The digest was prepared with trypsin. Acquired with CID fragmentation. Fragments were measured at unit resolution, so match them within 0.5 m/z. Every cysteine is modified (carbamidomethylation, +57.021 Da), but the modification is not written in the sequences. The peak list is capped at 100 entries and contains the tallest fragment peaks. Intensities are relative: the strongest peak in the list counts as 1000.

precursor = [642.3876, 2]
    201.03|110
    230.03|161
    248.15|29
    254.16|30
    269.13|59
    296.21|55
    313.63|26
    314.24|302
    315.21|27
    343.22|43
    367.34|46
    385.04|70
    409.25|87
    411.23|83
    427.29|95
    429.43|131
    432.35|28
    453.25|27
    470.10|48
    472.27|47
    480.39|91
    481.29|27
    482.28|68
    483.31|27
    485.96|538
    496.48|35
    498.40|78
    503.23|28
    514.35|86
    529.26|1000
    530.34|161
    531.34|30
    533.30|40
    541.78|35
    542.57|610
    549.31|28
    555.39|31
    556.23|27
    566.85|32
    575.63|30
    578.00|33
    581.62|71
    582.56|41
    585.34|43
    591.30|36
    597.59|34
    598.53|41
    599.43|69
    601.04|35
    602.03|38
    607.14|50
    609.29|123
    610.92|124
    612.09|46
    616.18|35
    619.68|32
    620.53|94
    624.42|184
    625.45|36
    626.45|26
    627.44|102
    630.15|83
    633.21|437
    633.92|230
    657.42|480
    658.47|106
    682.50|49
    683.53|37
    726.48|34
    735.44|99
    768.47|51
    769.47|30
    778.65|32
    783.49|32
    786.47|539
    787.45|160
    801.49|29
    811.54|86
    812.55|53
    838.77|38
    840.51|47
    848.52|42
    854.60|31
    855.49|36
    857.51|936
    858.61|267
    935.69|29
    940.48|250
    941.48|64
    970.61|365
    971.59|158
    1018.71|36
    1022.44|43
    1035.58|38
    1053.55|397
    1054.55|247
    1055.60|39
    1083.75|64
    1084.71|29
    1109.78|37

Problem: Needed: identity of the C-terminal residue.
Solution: Arginine, R.

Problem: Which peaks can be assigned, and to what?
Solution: 432.35 [y4]; 529.26 [y5]; 657.42 [y6]; 786.47 [y7]; 857.51 [y8]; 429.43 [y8^2]; 970.61 [y9]; 485.96 [y9^2]; 1083.75 [y10]; 542.57 [y10^2]; 201.03 [b2]; 314.24 [b3]; 427.29 [b4]; 498.40 [b5]; 627.44 [b6]; 1109.78 [b11]; 768.47 [y7-H2O]; 840.51 [y8-NH3]; 296.21 [b3-H2O]; 409.25 [b4-H2O]; 480.39 [b5-H2O]; 609.29 [b6-H2O]; 633.21 [p-H2O^2]; 481.29 [b5-H2O iso1]; 530.34 [y5 iso1]; 658.47 [y6 iso1]; 787.45 [y7 iso1]; 858.61 [y8 iso1]; 971.59 [y9 iso1]; 1084.71 [y10 iso1]

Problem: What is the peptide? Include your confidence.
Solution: SLILAEKPSVAR
How sure: 0.99